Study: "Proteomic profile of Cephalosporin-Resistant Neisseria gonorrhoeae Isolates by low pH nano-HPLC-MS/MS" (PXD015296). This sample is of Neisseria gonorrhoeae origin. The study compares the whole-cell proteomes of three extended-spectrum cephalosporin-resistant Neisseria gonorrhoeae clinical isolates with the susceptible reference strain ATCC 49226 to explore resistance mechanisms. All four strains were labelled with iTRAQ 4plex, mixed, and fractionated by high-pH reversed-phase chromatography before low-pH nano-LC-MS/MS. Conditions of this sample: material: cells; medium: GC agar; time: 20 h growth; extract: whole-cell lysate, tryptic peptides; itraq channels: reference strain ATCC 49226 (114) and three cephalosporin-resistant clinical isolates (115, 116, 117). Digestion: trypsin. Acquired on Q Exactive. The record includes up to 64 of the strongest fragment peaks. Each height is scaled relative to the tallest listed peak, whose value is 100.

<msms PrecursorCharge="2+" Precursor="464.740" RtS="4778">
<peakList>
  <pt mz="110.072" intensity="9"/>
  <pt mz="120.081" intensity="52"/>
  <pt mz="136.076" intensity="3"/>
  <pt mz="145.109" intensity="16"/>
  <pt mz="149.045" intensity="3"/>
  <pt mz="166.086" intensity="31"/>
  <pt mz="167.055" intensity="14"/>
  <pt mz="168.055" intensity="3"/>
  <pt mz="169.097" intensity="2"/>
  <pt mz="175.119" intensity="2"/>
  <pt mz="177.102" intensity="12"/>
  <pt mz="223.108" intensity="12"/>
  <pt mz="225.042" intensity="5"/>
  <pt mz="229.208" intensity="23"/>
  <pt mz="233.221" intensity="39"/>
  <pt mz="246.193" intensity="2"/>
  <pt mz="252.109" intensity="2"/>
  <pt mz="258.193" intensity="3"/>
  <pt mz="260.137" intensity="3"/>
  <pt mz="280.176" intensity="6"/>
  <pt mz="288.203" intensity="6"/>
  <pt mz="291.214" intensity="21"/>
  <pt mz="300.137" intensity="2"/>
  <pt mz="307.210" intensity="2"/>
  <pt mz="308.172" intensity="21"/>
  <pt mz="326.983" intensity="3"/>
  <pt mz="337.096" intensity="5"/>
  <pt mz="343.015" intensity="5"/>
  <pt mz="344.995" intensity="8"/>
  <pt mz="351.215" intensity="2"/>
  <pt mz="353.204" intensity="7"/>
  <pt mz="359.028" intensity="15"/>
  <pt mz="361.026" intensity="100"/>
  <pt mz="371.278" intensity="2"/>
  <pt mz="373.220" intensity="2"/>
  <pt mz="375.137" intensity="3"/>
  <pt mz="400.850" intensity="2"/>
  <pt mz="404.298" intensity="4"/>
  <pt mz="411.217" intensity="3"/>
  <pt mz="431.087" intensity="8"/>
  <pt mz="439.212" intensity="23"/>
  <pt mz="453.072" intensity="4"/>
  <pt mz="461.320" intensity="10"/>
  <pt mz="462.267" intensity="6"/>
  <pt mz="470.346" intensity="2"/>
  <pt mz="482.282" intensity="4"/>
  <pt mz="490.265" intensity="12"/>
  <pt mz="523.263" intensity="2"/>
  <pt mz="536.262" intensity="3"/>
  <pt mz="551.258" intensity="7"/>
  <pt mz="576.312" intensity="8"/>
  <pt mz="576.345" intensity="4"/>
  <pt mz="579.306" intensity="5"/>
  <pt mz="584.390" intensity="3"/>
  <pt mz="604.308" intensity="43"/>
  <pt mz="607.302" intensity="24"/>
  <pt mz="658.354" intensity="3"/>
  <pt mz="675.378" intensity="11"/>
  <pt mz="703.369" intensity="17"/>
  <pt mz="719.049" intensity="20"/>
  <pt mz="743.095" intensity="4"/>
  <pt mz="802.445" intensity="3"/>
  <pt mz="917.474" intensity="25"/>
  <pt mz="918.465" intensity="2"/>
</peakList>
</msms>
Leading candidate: (+144.10)-YMPAVGF
Estimated probability: 0.98
Modifications: an iTRAQ 4-plex tag on the N-terminus | Matched intensity: 30% | Backbone bonds with an ion: 6 of 6 | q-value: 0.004 | Protein match: TrbG (trbG, D5K9H8) | Location: 157-163 | Taxon: Neisseria gonorrhoeae | Observed mass: 927.465 Da | Cleavage: one end was not made by the enzyme | Residues the ladder does not order: none
Explained peaks:
166.09 → y_1
223.11 → y_2
490.27 → y_5
308.17 → b_1
439.21 → b_2
536.26 → b_3
607.30 → b_4
280.18 → a_1
411.22 → a_2
579.31 → a_4
300.14 → internal MPA
120.08 → imm F
136.08 → imm Y
145.11 → whole tag